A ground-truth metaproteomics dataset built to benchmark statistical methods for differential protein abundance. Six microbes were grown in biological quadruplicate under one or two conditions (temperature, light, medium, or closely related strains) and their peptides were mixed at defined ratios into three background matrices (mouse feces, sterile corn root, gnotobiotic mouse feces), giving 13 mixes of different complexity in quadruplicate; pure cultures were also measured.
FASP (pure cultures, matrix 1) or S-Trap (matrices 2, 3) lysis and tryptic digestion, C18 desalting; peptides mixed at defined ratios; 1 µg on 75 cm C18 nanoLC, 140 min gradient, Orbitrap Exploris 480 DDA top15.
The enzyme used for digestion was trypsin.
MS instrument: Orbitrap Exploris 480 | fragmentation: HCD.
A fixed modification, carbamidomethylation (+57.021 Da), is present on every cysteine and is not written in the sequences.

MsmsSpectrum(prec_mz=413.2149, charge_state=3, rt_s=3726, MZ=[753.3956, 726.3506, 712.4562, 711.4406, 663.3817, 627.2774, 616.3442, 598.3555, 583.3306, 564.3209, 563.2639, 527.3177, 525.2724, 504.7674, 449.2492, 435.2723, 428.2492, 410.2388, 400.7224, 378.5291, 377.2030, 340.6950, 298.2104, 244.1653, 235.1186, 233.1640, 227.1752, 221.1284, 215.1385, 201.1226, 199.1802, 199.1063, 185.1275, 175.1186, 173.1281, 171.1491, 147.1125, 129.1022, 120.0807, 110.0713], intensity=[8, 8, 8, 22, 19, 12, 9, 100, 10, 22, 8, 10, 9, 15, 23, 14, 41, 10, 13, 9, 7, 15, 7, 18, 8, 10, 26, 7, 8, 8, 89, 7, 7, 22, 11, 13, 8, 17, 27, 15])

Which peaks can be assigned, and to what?
175.1186: y1
435.2723: y3
564.3209: y4
663.3817: y5
400.7224: y6 2+
449.2492: y7 2+
504.7674: y8-H2O 2+
110.0713: imm(H)
120.0807: imm(F)

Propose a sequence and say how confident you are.
NPEPHVEFLR, near certain, 99%
Likely also present: IIAVPSPK, charge 2, m/z 412.77; its peaks: y1 147.1125, b2 227.1752, y2 244.1653, b3 298.2104, y4 428.2492, y5 527.3177, y6 598.3555, y7 711.4406